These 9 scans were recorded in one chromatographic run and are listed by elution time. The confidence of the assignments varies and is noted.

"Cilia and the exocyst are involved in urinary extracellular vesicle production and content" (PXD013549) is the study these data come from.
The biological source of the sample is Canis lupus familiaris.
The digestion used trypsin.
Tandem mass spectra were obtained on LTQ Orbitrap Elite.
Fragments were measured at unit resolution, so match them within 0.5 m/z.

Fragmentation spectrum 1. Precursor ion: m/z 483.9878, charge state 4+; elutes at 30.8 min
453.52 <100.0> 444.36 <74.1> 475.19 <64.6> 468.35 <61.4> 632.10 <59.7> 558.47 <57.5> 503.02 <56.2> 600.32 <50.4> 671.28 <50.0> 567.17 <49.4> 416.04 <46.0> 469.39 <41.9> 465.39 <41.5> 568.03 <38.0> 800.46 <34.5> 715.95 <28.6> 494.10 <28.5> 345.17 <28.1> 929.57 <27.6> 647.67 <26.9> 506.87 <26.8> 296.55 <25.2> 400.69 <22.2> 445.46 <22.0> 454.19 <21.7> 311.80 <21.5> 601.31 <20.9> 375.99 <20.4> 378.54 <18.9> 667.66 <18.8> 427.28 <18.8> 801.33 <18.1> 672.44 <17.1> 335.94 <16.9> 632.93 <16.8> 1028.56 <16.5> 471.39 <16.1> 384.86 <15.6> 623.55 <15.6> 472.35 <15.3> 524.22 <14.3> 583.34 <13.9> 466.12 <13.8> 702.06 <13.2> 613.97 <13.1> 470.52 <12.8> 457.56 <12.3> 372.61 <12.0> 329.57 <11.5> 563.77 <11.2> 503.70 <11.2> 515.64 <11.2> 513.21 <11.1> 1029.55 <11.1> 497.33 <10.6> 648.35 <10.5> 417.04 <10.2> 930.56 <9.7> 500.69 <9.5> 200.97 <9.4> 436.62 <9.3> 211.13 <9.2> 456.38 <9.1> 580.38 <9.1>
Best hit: ARGE[Carbamidomethyl]EAEEVHGAHSAVAR (confidence 35%); else [Carbamidomethyl]-ARGEEAEEVHGAHSAVAR (confidence 30%); else ARGEE[Carbamidomethyl]AEEVHGAHSAVAR (confidence 10%)
Ion assignments, assuming the first: 345.17 is y3 +VAR; 416.04 is y4 +A; 384.86 is y8++; 453.52 is y9++ +H; 567.17 is y11++ +EV; 632.10 is y12++ +E; 667.66 is y13++ +A; 471.39 is b4; 600.32 is b5 +E; 671.28 is b6 +A; 800.46 is b7 +E; 400.69 is b7++; 929.57 is b8 +E; 465.39 is b8++; 1028.56 is b9 +V; 715.95 is b13++; 211.13 is b2-NH3; 454.19 is b4-NH3; 503.02 is y10++ or y5; 417.04 is y4 isotope; 601.31 is b5 isotope; 672.44 is b6 isotope; 801.33 is b7 isotope; 930.56 is b8 isotope; 1029.55 is b9 isotope

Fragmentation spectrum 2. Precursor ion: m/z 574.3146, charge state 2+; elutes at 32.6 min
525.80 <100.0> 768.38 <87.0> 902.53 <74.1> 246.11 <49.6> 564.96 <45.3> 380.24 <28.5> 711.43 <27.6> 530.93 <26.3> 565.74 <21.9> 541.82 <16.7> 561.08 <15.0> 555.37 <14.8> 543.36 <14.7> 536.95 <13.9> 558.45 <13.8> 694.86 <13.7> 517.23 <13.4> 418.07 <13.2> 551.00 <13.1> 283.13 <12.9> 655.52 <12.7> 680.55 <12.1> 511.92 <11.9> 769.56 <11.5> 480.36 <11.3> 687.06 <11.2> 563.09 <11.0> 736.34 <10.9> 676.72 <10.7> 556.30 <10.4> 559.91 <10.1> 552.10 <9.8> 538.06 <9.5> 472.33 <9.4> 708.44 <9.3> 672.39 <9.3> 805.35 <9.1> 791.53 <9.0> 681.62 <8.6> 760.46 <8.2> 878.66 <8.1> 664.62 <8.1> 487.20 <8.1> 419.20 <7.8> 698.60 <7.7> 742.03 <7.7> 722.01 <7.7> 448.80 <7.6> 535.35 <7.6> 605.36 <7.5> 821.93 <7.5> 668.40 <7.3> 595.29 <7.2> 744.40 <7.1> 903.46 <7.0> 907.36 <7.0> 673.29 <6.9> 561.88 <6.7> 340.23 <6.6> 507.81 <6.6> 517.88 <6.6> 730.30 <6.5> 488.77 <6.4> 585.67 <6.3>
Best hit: PPGKGPAAPEAR (confidence 99%)
Formula: C50H82N16O15; Intensity explained: 47%; Organism: Canis lupus
Ion assignments: 246.11 is y2 +AR; 472.33 is y4 +PE; 543.36 is y5 +A; 711.43 is y7 +PA; 768.38 is y8 +G; 448.80 is y9++ +K; 525.80 is y11++ +PG; 380.24 is b4; 605.36 is b7 +GPA; 902.53 is b10 +APE; 564.96 is parent-H2O++; 769.56 is y8 isotope; 903.46 is b10 isotope

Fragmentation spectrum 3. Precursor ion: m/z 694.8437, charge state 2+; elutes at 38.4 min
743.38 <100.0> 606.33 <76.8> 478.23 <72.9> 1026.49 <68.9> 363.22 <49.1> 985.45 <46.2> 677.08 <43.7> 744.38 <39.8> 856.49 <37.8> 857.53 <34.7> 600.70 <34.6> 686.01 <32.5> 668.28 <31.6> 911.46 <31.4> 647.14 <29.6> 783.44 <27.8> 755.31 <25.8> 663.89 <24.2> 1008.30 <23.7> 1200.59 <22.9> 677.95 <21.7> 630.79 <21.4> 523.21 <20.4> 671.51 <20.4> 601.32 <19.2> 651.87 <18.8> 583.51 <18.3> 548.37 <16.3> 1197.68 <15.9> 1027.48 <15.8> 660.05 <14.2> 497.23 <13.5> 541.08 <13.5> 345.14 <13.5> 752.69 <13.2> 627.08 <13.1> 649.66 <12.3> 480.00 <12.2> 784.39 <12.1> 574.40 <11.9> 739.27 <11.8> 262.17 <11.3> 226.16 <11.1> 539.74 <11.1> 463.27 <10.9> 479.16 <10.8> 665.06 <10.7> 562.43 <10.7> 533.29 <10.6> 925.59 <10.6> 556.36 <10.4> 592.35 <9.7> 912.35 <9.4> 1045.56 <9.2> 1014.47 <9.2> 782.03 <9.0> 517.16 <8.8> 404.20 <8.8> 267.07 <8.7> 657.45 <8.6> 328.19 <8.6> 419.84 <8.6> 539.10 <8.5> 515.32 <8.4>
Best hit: STSQELHKDTSR (confidence 99%)
Formula: C55H93N19O23; Intensity explained: 51%
Ion assignments: 262.17 is y2 +SR; 363.22 is y3 +T; 478.23 is y4 +D; 606.33 is y5 +K; 743.38 is y6 +H; 856.49 is y7 +L; 985.45 is y8 +E; 1200.59 is y10 +SQ; 600.70 is y10++; 404.20 is b4; 533.29 is b5 +E; 783.44 is b7 +LH; 911.46 is b8 +K; 1026.49 is b9 +D; 686.01 is parent-H2O++; 479.16 is y4 isotope; 744.38 is y6 isotope; 784.39 is b7 isotope; 912.35 is b8 isotope; 1027.48 is b9 isotope

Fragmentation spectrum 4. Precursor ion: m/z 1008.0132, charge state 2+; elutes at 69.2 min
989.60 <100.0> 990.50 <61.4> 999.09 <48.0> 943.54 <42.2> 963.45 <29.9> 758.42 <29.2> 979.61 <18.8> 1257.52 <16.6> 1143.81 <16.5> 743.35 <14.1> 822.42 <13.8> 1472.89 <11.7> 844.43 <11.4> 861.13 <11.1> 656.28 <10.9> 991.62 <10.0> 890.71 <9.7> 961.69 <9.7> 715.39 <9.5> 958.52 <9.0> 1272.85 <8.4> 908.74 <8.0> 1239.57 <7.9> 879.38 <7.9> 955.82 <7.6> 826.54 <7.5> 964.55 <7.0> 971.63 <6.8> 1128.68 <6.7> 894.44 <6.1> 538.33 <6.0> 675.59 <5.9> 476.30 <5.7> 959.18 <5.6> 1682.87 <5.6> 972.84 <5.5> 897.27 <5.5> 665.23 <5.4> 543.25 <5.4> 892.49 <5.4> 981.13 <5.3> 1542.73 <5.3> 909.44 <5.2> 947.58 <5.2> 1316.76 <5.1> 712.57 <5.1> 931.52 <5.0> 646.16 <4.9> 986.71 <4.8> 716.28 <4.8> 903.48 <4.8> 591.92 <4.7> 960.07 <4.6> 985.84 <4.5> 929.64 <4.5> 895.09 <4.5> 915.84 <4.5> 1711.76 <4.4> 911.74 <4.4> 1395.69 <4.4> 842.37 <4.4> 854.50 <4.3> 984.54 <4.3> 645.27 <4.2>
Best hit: ERQEAEEAK[Carbamidomethyl]EALLQASR (confidence 65%); else ERQEAEEAKE[Carbamidomethyl]ALLQASR (confidence 10%)
Ion assignments, assuming the first: 758.42 is y7; 1143.81 is y10 +AK[Carbamidomethyl]E; 1272.85 is y11 +E; 1472.89 is y13 +AE; 543.25 is b4; 743.35 is b6 +AE; 943.54 is b8 +EA; 1128.68 is b9 +K[Carbamidomethyl]; 1257.52 is b10 +E; 1682.87 is b14; 854.50 is b7-H2O; 1239.57 is b10-H2O; 715.39 is a6; 844.43 is a7; 999.09 is parent-H2O++

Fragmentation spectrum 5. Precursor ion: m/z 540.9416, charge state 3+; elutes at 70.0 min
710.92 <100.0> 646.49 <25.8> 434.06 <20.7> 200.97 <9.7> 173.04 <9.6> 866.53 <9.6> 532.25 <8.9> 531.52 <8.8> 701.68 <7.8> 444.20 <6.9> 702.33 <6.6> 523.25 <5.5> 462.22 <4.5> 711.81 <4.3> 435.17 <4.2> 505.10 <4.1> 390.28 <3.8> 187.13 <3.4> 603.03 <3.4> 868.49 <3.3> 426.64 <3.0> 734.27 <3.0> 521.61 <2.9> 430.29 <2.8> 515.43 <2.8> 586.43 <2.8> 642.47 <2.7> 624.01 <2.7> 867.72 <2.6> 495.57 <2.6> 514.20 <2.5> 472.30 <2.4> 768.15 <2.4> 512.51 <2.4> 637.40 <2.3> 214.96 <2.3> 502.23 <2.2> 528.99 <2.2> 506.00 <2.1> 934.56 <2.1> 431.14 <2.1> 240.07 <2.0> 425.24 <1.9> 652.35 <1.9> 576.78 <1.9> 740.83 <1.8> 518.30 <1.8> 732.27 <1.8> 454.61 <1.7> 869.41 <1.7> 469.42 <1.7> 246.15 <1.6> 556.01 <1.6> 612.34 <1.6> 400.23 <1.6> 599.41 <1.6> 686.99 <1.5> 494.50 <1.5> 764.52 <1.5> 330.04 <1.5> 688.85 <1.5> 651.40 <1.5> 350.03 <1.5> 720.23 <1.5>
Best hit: SLESDVK[Carbamidomethyl]ADTSGNLK (confidence 70%)
Ion assignments: 734.27 is y7; 646.49 is y12++; 710.92 is y13++ +E; 200.97 is b2 +SL; 532.25 is b5 +ESD; 444.20 is b8++ +VK[Carbamidomethyl]A; 514.20 is b5-H2O; 173.04 is a2

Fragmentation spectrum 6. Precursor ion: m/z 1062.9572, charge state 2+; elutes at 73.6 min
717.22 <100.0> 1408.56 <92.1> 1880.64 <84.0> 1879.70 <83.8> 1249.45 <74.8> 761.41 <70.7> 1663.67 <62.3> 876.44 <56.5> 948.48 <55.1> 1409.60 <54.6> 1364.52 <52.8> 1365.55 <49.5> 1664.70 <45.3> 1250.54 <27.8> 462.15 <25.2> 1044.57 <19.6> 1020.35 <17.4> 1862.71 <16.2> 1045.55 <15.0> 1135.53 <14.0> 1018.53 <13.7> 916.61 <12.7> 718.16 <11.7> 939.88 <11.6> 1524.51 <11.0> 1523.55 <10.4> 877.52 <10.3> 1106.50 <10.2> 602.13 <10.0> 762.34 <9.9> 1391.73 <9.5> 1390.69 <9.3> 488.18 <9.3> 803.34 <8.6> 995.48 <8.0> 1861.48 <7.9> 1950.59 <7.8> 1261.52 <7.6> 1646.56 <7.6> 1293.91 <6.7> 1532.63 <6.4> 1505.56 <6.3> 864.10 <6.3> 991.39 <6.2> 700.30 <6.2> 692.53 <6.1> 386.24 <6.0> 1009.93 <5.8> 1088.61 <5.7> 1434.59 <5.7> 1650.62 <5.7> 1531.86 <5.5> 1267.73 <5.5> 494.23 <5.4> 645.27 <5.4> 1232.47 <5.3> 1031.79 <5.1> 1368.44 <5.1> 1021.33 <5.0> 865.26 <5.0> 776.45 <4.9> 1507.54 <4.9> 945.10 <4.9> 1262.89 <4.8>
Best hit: [Carbamidomethyl]-GDRSEDFGVNDDLADTDAR (confidence 45%); else GD[Carbamidomethyl]RSEDFGVNDDLADTDAR (confidence 25%)
Ion assignments, assuming the first: 462.15 is y4; 761.41 is y7 +LAD; 876.44 is y8 +D; 991.39 is y9 +D; 1261.52 is y12 +GVN; 1408.56 is y13 +F; 1523.55 is y14 +D; 948.48 is y17++ +RSE; 386.24 is b3 +[Carbamidomethyl]-GDR; 602.13 is b5 +SE; 717.22 is b6 +D; 1020.35 is b9 +FGV; 1249.45 is b11 +ND; 1364.52 is b12 +D; 1663.67 is b15 +LAD; 1879.70 is b17 +TD; 1950.59 is b18 +A; 1505.56 is y14-H2O; 700.30 is b6-NH3; 1232.47 is b11-NH3; 1646.56 is b15-NH3; 1862.71 is b17-NH3; 1106.50 is a10; 718.16 is b6 isotope; 762.34 is y7 isotope; 877.52 is y8 isotope; 1021.33 is b9 isotope; 1250.54 is b11 isotope; 1365.55 is b12 isotope; 1409.60 is y13 isotope; 1524.51 is y14 isotope; 1664.70 is b15 isotope; 1880.64 is b17 isotope

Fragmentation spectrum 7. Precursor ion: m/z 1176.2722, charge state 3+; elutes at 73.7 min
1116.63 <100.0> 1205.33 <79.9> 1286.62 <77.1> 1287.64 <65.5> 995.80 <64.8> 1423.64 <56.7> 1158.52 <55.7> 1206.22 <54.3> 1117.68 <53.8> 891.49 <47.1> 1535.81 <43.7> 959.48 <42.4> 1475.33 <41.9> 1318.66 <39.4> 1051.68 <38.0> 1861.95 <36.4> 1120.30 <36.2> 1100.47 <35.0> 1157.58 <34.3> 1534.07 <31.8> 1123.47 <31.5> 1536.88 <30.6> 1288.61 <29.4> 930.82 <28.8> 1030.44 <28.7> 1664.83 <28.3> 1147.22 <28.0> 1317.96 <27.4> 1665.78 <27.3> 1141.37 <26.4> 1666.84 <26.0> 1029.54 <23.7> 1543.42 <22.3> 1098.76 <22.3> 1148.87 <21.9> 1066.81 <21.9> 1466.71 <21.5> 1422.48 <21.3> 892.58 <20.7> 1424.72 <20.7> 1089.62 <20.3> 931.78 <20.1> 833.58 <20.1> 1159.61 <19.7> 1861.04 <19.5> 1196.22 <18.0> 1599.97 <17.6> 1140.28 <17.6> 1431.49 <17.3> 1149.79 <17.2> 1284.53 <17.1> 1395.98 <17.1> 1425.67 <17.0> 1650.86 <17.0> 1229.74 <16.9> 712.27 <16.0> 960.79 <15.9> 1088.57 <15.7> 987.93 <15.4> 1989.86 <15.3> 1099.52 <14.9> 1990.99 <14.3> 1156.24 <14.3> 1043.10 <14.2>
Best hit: NLVLHSARPGAPPPQPLDLQHGAQAGANTRPC[Carbamidomethyl]PS as its M+2 isotope (confidence 85%)
Formula: C151H242N50O46S; Intensity explained: 62%; Organism: Canis lupus
Ion assignments: 959.48 is y9; 1030.44 is y10 +A; 1158.52 is y11 +Q; 1286.62 is y13 +GA; 1423.64 is y14 +H; 712.27 is y14++; 1664.83 is y16 +LQ; 1989.86 is y19 +PLD; 995.80 is y19++; 1205.33 is y23++; 1317.96 is y26++ +PGA; 1431.49 is y28++ +AR; 1543.42 is y30++ +HS; 1029.54 is y30+++; 1599.97 is y31++ +L; 1066.81 is y31+++; 891.49 is b8; 1116.63 is b11 +PGA; 1535.81 is b15; 1861.04 is b18 +PLD; 987.93 is b19++ +L; 1051.68 is b20++ +Q; 1120.30 is b21++ +H; 1148.87 is b22++ +G; 1196.22 is y23-H2O++; 1395.98 is y27++ or b28-H2O++; 892.58 is b8 isotope; 1117.68 is b11 isotope; 1159.61 is y11 isotope; 1287.64 is y13 isotope; 1424.72 is y14 isotope; 1536.88 is b15 isotope; 1665.78 is y16 isotope; 1990.99 is y19 isotope

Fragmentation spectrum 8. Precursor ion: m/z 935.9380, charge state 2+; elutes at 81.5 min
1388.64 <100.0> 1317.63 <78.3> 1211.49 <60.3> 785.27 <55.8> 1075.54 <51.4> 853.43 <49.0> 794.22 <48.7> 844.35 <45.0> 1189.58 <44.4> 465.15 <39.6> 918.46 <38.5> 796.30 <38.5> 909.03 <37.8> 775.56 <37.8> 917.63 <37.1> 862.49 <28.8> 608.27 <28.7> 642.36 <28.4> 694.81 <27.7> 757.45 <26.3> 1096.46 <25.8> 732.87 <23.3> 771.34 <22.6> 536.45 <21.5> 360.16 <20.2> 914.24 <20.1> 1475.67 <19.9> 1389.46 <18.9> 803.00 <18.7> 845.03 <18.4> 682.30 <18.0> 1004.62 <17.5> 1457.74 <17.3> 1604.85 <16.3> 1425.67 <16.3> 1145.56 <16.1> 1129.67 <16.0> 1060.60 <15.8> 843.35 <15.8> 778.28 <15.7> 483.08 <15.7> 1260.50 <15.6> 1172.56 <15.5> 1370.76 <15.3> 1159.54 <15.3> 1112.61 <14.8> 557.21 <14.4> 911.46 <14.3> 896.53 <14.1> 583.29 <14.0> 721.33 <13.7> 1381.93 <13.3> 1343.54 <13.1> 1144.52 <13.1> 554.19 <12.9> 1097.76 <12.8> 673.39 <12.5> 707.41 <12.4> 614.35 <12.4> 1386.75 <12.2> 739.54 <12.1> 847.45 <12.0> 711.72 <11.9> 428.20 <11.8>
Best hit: STQETIDKTANQASETF (confidence 99%)
Formula: C77H123N21O33; Intensity explained: 47%; Organism: Canis lupus
Ion assignments: 483.08 is y4; 554.19 is y5 +A; 682.30 is y6 +Q; 796.30 is y7 +N; 1096.46 is y10 +KTA; 1211.49 is y11 +D; 1425.67 is y13 +TI; 1004.62 is b9; 1075.54 is b10 +A; 1189.58 is b11 +N; 1317.63 is b12 +Q; 1388.64 is b13 +A; 694.81 is b13++; 1475.67 is b14 +S; 1604.85 is b15 +E; 803.00 is b15++; 853.43 is b16++ +T; 465.15 is y4-H2O; 778.28 is y7-H2O; 428.20 is b4-H2O; 642.36 is b6-H2O; 1172.56 is b11-NH3; 1457.74 is b14-H2O; 1389.46 is b13 isotope

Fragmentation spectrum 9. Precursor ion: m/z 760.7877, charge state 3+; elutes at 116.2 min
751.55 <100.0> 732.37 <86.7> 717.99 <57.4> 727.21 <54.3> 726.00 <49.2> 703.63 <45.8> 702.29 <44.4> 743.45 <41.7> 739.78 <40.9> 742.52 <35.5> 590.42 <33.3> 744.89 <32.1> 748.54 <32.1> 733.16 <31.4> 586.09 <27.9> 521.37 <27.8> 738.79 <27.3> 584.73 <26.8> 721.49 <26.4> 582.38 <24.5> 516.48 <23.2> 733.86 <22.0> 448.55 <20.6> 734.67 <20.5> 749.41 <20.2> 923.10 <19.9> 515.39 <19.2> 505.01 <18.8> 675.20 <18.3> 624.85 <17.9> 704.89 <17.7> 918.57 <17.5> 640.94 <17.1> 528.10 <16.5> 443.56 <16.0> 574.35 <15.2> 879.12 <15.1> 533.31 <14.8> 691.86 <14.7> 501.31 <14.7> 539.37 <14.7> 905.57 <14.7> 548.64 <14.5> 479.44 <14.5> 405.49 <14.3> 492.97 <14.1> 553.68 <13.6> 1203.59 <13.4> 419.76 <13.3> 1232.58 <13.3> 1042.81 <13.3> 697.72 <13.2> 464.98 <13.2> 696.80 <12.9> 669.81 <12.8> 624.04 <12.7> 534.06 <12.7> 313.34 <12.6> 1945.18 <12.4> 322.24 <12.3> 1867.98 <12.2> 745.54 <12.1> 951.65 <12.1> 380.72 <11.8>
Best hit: not identified